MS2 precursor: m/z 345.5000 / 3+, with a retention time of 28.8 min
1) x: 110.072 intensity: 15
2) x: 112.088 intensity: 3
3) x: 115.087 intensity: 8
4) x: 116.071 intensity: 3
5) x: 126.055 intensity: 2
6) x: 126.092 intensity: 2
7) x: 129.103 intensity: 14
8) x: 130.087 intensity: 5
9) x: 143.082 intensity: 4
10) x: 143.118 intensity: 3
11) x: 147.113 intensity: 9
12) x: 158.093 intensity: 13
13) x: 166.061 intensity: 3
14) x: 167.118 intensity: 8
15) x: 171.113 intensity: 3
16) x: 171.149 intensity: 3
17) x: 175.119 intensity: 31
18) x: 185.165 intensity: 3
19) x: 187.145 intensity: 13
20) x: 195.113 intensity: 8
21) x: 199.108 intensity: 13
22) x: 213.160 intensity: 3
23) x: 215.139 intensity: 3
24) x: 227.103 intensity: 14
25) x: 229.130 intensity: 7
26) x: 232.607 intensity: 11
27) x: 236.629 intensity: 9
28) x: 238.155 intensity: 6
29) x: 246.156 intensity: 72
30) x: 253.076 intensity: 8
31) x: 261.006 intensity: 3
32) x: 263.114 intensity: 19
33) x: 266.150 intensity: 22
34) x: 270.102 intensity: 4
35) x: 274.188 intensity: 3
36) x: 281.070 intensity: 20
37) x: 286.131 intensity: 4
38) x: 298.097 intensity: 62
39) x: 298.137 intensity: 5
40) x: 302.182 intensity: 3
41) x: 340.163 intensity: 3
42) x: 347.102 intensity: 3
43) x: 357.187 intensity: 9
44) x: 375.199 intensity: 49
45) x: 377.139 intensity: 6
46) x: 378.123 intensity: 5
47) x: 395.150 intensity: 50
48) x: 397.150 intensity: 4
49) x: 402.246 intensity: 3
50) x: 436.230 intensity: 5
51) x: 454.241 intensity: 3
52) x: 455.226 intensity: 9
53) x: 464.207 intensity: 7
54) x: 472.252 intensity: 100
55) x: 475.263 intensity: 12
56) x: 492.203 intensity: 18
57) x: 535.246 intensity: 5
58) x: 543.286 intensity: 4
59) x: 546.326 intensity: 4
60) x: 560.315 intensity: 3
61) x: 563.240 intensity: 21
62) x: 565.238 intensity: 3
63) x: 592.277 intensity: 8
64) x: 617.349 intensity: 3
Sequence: C[Carbamidomethyl]HPPAPEAR (confident)
Modified residues: carbamidomethylation on C1; Molecular formula: C43H67N15O13S; Calculated monoisotopic mass: 1033.4763 Da; Bonds covered: 7 of 8
Ions assigned: 110.072 -> immonium H | 112.088 -> immonium R-NH3 | 158.093 -> y1-NH3 | 167.118 -> internal PP-CO | 175.119 -> y1 | 195.113 -> internal PP | 199.108 -> internal PE-CO | 227.103 -> internal PE | 229.130 -> y2-NH3 | 236.629 -> y4^2+ | 246.156 -> y2 | 266.150 -> internal PPA | 270.102 -> a2 | 298.097 -> b2 | 357.187 -> y3-H2O | 375.199 -> y3 | 377.139 -> b3-H2O | 395.150 -> b3 | 454.241 -> y4-H2O | 455.226 -> y4-NH3 | 464.207 -> a4 | 472.252 -> y4 | 492.203 -> b4 | 535.246 -> a5 | 543.286 -> y5 | 563.240 -> b5

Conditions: Sample organism: Homo sapiens. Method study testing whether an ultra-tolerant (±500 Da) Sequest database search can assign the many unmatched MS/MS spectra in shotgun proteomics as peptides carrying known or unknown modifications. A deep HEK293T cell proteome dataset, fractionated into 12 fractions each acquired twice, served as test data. The sample: strain: HEK293T; material: cells; method: Q Exactive, data-dependent MS/MS. Cleaved with trypsin. The spectra were recorded with HCD fragmentation.